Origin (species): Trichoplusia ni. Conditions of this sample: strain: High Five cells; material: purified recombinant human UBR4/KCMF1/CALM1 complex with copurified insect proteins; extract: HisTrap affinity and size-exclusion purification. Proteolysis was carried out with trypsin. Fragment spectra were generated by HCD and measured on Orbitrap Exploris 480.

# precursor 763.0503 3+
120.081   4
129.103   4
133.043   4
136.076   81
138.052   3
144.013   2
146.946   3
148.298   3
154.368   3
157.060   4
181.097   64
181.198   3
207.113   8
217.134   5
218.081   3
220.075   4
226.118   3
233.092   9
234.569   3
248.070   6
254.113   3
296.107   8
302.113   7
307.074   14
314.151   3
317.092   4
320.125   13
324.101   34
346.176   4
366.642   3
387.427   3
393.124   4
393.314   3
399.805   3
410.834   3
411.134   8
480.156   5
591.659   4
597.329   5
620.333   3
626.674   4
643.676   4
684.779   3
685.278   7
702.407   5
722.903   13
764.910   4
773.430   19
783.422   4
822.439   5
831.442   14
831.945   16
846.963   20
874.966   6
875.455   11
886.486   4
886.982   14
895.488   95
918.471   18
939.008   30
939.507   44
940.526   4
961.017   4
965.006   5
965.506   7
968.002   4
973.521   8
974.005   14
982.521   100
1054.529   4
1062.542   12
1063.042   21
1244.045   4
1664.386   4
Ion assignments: 702.407 -> y5 | 722.903 -> y12++ | 773.430 -> y13++ +T | 846.963 -> y14++ +F | 895.488 -> y15++ +P | 939.008 -> y16++ +S | 982.521 -> y17++ +S | 1062.542 -> y18++ +C[Carbamidomethyl] | 324.101 -> b2 +YC[Carbamidomethyl] | 411.134 -> b3 +S | 129.103 -> y1-H2O | 764.910 -> y13-NH3++ | 886.486 -> y15-H2O++ | 886.982 -> y15-NH3++ | 973.521 -> y17-H2O++ | 974.005 -> y17-NH3++ | 393.124 -> b3-H2O | 480.156 -> b4-H2O | 296.107 -> a2 | 220.075 -> C[Carbamidomethyl]S-CO internal | 248.070 -> C[Carbamidomethyl]S internal | 346.176 -> PFT internal | 120.081 -> F immonium | 133.043 -> C(cam) immonium | 136.076 -> Y immonium | 939.507 -> y16++ isotope | 1063.042 -> y18++ isotope
First choice: YC[Carbamidomethyl]SSPFTTSGELVRHVRYK
Match probability: 90%
Calculated monoisotopic mass: 2286.1215 Da
Error: +3.3 ppm
Cleavages seen: 8 of 18
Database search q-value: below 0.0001
Protein: Transcriptional repressor CTCFL-like (LOC113503682, A0A7E5WLA4)
Protein positions: 243-261
Taxon: Trichoplusia ni
Measured neutral mass: 2286.129 Da